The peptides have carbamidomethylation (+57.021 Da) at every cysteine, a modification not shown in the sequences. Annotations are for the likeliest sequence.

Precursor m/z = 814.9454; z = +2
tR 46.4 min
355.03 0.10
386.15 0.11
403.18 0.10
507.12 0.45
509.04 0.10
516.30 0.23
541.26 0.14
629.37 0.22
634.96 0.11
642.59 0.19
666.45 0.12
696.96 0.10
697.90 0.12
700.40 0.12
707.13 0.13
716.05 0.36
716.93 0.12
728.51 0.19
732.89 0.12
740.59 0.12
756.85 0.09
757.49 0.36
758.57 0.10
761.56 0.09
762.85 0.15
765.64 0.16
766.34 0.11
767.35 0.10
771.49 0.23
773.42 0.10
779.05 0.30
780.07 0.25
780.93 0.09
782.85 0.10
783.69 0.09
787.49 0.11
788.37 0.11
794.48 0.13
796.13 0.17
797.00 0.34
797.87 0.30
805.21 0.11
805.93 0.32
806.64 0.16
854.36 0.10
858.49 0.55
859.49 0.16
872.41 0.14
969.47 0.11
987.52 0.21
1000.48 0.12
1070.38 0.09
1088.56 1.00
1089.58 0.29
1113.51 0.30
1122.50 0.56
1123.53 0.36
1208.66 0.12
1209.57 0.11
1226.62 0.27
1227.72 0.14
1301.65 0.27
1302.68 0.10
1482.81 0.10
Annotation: 403.18 (y3) | 516.30 (y4) | 629.37 (y5) | 700.40 (y6) | 757.49 (y7) | 858.49 (y8) | 987.52 (y9) | 1088.56 (y10) | 1301.65 (y13) | 716.05 (y14^2+) | 765.64 (y15^2+) | 541.26 (b6) | 771.49 (b8) | 872.41 (b9) | 1000.48 (b11) | 1113.51 (b12) | 1226.62 (b13) | 1482.81 (b15) | 386.15 (y3-17) | 969.47 (y9-18) | 854.36 (b9-18) | 1208.66 (b13-18) | 805.93 (parent-18^2+) | 758.57 (y7 isotope) | 859.49 (y8 isotope) | 1089.58 (y10 isotope) | 1209.57 (b13-18 isotope) | 1227.72 (b13 isotope) | 1302.68 (y13 isotope)
Interpretation: VVEGGVTETGALLQQK (99%)
Explained intensity: 53%
Backbone bonds with an ion: 12 of 15
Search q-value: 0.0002
Neutral mass: 1627.876 Da
Order taken from the database: G4-V6

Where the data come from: Proteins were subjected to digestion with trypsin. Fragmentation: CID. Fragment m/z values are accurate only to about 0.5.